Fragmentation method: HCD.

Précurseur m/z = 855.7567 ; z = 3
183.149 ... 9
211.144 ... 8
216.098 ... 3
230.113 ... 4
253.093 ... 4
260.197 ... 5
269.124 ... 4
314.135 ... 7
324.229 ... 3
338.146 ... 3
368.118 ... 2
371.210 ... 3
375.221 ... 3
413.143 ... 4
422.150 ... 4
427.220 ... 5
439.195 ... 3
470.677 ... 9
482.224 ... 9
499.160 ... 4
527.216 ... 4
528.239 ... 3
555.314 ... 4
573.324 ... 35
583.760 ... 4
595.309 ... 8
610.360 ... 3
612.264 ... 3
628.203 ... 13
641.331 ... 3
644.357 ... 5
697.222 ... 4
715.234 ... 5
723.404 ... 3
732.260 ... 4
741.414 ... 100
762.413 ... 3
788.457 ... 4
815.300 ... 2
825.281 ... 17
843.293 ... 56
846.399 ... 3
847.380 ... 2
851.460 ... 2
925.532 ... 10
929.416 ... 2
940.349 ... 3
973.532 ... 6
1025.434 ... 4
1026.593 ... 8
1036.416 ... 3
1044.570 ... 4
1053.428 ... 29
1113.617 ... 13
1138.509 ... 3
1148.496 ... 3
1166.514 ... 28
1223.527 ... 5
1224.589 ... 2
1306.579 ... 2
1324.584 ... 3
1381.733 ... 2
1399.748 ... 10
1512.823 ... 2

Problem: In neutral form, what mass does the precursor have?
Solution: 2564.248 Da, found by subtracting 1.00728 from the m/z and multiplying the difference by 3.

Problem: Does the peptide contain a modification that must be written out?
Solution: Nope.

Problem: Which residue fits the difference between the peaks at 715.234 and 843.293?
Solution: The match is glutamine (Q): gap 128.059, residue mass 128.059.

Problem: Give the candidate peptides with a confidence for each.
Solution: {"HDDMESQPLIGTQSTAIPAPTDLK": 0.99}

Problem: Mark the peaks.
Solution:
183.15 → int(PL-CO)
211.14 → int(PL)
216.10 → int(SQ)
230.11 → int(TQ)
253.09 → b2
260.20 → y2
314.14 → int(PTD)
324.23 → int(PLI)
368.12 → b3
371.21 → y7^2
375.22 → y3
413.14 → b7-H2O^2
422.15 → b7^2
427.22 → int(PTDL)
470.68 → b8^2
482.22 → int(PAPTD)
499.16 → b4
527.22 → b9^2
555.31 → y5-H2O
573.32 → y5
583.76 → b10^2
595.31 → int(PAPTDL)
610.36 → int(PLIGTQ)
628.20 → b5
644.36 → y6
697.22 → b6-H2O
715.23 → b6
723.40 → y7-H2O
741.41 → y7
815.30 → a7
825.28 → b7-H2O
843.29 → b7
847.38 → b16-H2O^2
925.53 → y9
940.35 → b8
1025.43 → a9
1053.43 → b9
1113.62 → y11
1148.50 → b10-H2O
1166.51 → b10
1223.53 → b11
1306.58 → b12-H2O
1324.58 → b12
1381.73 → y14-H2O
1399.75 → y14
1512.82 → y15

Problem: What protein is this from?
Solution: Fibronectin (FN1, P02751), residues 1797 to 1820.

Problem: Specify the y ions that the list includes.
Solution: y2, y3, y5, y6, y7, y9, y11, y14 and y15.